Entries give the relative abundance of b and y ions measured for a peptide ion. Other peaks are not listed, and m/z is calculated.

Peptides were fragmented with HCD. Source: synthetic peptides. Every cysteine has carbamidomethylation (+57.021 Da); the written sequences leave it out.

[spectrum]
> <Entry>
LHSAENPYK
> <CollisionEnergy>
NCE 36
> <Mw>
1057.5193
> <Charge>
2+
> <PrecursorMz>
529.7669
m/z | Intensity | ion
147.113 | 0.260 | y1
251.150 | 1.000 | b2
310.176 | 0.190 | y2
326.656 | 0.020 | b6^2+
338.182 | 0.090 | b3
407.229 | 0.700 | y3
473.225 | 0.370 | y8^2+
521.272 | 0.230 | y4
538.262 | 0.070 | b5
650.314 | 0.050 | y5
652.305 | 0.490 | b6
721.352 | 0.140 | y6
749.358 | 0.020 | b7
808.384 | 0.680 | y7
945.442 | 0.020 | y8

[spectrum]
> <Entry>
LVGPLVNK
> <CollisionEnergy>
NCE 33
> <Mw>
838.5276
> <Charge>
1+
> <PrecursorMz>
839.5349
m/z | Intensity | ion
147.113 | 0.080 | y1
213.160 | 0.060 | b2
261.156 | 0.450 | y2
270.181 | 0.070 | b3
360.224 | 0.360 | y3
367.234 | 0.360 | b4
480.318 | 0.350 | b5
570.361 | 0.380 | y5
579.386 | 0.180 | b6
627.382 | 1.000 | y6
726.451 | 0.130 | y7

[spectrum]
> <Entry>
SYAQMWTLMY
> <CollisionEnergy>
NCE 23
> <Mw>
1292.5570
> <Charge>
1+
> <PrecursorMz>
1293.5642
m/z | Intensity | ion
313.122 | 0.011 | y2
426.206 | 0.023 | y3
450.198 | 0.092 | b4
527.253 | 0.023 | y4
581.239 | 0.276 | b5
713.333 | 0.333 | y5
767.318 | 0.517 | b6
844.373 | 0.115 | y6
868.366 | 0.517 | b7
972.432 | 0.069 | y7
981.450 | 1.000 | b8
1043.469 | 0.034 | y8
1112.490 | 0.919 | b9

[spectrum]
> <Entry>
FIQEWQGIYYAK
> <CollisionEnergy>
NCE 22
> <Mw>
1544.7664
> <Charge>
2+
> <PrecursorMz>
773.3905
m/z | Intensity | ion
147.113 | 0.120 | y1
218.150 | 0.240 | y2
261.160 | 0.360 | b2
381.213 | 0.300 | y3
389.218 | 0.490 | b3
514.764 | 0.030 | y8^2+
518.261 | 0.410 | b4
544.277 | 0.510 | y4
643.314 | 1.000 | y10^2+
699.856 | 0.110 | y11^2+
704.340 | 0.230 | b5
714.382 | 0.610 | y6
832.399 | 0.230 | b6
842.441 | 0.550 | y7
1002.504 | 0.180 | b8
1028.520 | 0.670 | y8
1157.563 | 0.620 | y9
1165.568 | 0.100 | b9
1285.621 | 0.530 | y10
1328.631 | 0.080 | b10
1399.668 | 0.030 | b11

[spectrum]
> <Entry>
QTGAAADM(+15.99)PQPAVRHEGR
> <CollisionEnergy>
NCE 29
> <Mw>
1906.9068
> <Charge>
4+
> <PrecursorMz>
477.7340
m/z | Intensity | ion
175.119 | 0.010 | y1
230.114 | 0.020 | b2
232.140 | 0.050 | y2
307.839 | 0.020 | y8^3+
358.172 | 0.010 | b4
382.876 | 0.090 | y10^3+
429.209 | 0.030 | b5
431.888 | 0.030 | y11^3+
461.254 | 0.740 | y8^2+
493.909 | 0.010 | y13^3+
500.246 | 0.020 | b6
517.588 | 0.020 | y14^3+
525.284 | 0.040 | y9^2+
541.267 | 0.010 | y15^3+
573.810 | 1.000 | y10^2+
615.273 | 0.110 | b7
647.328 | 0.050 | y11^2+
704.841 | 0.050 | y12^2+
705.843 | 0.010 | b14^2+
740.360 | 0.020 | y13^2+
762.309 | 0.020 | b8